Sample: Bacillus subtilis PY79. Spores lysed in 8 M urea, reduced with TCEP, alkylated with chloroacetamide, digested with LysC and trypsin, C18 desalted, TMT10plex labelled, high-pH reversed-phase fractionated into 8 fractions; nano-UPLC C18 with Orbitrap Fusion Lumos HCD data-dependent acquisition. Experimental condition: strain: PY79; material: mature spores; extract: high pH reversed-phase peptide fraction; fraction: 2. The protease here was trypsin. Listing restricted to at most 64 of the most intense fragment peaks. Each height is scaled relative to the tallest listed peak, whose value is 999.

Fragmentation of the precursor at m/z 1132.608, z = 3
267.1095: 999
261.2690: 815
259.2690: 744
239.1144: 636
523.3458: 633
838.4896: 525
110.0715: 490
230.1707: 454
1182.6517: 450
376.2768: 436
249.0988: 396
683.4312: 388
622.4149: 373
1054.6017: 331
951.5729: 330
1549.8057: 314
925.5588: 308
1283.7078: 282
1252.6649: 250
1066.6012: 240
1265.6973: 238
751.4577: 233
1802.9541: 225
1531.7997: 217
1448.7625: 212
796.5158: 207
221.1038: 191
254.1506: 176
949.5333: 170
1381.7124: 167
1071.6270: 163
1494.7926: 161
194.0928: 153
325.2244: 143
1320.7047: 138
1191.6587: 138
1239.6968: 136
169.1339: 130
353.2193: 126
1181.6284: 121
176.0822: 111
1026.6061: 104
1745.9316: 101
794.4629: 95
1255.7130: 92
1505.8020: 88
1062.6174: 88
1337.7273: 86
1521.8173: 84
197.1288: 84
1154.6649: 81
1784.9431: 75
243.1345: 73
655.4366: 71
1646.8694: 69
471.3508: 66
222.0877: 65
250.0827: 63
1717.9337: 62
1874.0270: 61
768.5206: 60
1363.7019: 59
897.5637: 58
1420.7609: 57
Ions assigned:
| m/z | ion |
|---|---|
| 110.0715 | imm(H) |
| 169.1339 | internal-PV-CO |
| 197.1288 | internal-PV |
| 230.1707 | whole tag |
| 239.1144 | a2 |
| 243.1345 | internal-IE |
| 249.0988 | b2-H2O |
| 254.1506 | internal-PVG |
| 267.1095 | b2 |
| 353.2193 | internal-PVGV |
| 376.2768 | y1 |
| 471.3508 | internal-LK(tmt) |
| 523.3458 | y2 |
| 622.4149 | y3 |
| 683.4312 | internal-PDLK(tmt) |
| 751.4577 | y4 |
| 796.5158 | internal-PDLK(tmt)I |
| 838.4896 | y5 |
| 925.5588 | internal-PDLK(tmt)IE |
| 949.5333 | b6 |
| 951.5729 | y6 |
| 1062.6174 | b7 |
| 1066.6012 | y7 |
| 1181.6284 | y8 |
| 1191.6587 | b8 |
| 1252.6649 | y9 |
| 1320.7047 | b9 |
| 1363.7019 | y10-H2O |
| 1381.7124 | y10 |
| 1420.7609 | a10 |
| 1448.7625 | b10 |
| 1494.7926 | y11 |
| 1521.8173 | a11 |
| 1531.7997 | b11-H2O |
| 1549.8057 | b11 |
| 1646.8694 | b12 |
| 1717.9337 | a13 |
| 1745.9316 | b13 |
| 1784.9431 | b14-H2O |
| 1802.9541 | b14 |
Suggested sequence: HEPDLK(tmt)IEEQTPVGVLEADDLSEVFK(tmt) 0.99
Modified residues: a TMT 6/10/11-plex tag on K6 and a TMT 6/10/11-plex tag on K26 | Calculated mass: 3394.7914 Da | Backbone bonds with an ion: 21 of 25 | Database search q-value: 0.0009 | Protein's organism: Bacillus subtilis | Neutral mass: 3394.802 Da | Order taken from the database: H1-E2, P3-K6